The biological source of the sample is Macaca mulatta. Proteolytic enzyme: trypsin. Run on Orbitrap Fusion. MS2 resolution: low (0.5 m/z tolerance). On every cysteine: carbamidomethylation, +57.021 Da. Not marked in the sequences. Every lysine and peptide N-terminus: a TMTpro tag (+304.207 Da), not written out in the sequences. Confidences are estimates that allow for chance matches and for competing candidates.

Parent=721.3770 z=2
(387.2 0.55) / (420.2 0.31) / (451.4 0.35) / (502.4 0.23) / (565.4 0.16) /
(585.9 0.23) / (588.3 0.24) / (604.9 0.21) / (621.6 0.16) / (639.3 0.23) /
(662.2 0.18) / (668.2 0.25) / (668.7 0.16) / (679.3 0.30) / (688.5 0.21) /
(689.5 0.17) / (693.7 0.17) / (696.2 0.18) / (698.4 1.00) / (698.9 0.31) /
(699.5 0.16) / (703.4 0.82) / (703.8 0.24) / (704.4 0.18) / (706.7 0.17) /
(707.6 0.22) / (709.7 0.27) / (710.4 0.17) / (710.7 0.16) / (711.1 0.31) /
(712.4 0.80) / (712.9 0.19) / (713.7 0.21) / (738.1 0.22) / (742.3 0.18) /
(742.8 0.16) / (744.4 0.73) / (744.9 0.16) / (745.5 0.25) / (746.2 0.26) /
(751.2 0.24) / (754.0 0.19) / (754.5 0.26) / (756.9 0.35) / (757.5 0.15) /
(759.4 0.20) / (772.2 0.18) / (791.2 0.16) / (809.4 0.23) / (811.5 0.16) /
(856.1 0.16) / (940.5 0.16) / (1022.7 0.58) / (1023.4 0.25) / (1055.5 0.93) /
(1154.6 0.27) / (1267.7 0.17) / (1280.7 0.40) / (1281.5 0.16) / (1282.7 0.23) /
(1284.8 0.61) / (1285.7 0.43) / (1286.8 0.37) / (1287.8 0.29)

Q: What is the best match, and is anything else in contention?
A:
1. DYDLEDVLR: high

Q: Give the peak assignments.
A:
387.2  y3
420.2  b1
502.4  y4
565.4  b2-H2O
698.4  b3
712.4  parent-H2O++
744.4  y6
811.5  b4
940.5  b5
1022.7  y8
1055.5  b6
1154.6  b7
1267.7  b8

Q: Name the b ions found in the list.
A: b1, b3, b4, b5, b6, b7 and b8.

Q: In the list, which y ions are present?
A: y3, y4, y6 and y8.